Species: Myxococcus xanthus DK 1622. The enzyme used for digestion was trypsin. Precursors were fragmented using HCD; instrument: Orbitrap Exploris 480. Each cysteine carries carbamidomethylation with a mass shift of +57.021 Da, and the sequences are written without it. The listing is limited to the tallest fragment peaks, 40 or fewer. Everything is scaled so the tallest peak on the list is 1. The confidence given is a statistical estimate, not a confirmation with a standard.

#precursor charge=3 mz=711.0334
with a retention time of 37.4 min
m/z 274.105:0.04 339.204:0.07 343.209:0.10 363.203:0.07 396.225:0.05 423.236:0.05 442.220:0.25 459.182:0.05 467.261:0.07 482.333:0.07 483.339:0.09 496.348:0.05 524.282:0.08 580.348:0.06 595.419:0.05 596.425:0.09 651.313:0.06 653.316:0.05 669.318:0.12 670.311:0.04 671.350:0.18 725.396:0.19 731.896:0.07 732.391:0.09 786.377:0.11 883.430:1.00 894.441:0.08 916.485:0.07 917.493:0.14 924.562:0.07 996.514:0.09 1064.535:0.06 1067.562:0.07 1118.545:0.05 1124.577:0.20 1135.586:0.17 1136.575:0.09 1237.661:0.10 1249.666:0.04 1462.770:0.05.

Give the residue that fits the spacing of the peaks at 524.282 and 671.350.
For a gap of 147.068, the match is phenylalanine (F), with residue mass 147.068.

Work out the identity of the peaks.
423.236 y3 +FTR; 524.282 y4 +T; 671.350 y5 +F; 786.377 y6 +D; 883.430 y7 +P; 442.220 y7^2+; 996.514 y8 +L; 1067.562 y9 +A; 1124.577 y10 +G; 1237.661 y11 +L; 1462.770 y13 +PQ; 731.896 y13^2+; 459.182 b5; 669.318 b7 +PL; 894.441 b9 +PQ; 1064.535 b11 +LG; 1135.586 b12 +A; 651.313 b7-18; 1118.545 b12-17; 274.105 internal SGE; 339.204 internal LPQ; 396.225 internal PQLG; 467.261 internal PQLGA; 580.348 internal PQLGAL

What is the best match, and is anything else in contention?
#1 GQSGEPLPQLGALPDFTFTR (very strong, 99%)

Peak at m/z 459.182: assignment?
The ion observed at m/z 459.182 is b5. It represents the first 5 residues (GQSGE), charge 1+.

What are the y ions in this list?
y3, y4, y5, y6, y7, y8, y9, y10, y11 and y13.

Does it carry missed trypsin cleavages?
None.

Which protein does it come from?
SCO1/SenC family protein (MXAN_7388, Q1CVS8), residues 81 to 100.